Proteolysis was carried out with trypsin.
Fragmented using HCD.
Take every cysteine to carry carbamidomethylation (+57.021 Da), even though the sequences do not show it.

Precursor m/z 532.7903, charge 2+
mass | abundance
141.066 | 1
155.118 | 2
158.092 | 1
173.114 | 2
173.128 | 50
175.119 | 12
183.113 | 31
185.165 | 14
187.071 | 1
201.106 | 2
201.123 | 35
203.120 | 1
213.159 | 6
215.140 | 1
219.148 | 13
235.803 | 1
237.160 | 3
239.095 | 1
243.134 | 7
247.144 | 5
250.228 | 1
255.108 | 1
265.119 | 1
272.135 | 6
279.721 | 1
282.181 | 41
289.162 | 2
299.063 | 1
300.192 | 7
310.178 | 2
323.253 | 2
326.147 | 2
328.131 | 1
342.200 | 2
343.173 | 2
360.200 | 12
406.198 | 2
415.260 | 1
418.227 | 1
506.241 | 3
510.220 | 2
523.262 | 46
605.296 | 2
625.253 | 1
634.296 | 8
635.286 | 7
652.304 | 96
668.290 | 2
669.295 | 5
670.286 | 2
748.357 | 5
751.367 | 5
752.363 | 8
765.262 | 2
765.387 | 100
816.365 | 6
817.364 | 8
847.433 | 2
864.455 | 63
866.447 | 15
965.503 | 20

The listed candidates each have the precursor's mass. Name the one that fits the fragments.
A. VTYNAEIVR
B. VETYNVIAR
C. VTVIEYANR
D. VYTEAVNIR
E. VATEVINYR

C
b and y ions matched to peaks: 4 for A, 2 for B, 10 for C, 2 for D and 2 for E.

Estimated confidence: confident, 99%
Interpreted peaks: y1-NH3 158.092, a2 173.128, y1 175.119, b2-H2O 183.113, internal-VI-CO 185.165, b2 201.123, internal-VI 213.159, internal-IE-CO 215.140, internal-IE 243.134, y2-NH3 272.135, b3-H2O 282.181, y2 289.162, b3 300.192, internal-VIE 342.200, y3-NH3 343.173, y3 360.200, internal-IEY 406.198, y4-NH3 506.241, y4 523.262, y5-H2O 634.296, y5 652.304, y6-NH3 748.357, y6 765.387, y7-NH3 847.433, y7 864.455, y8 965.503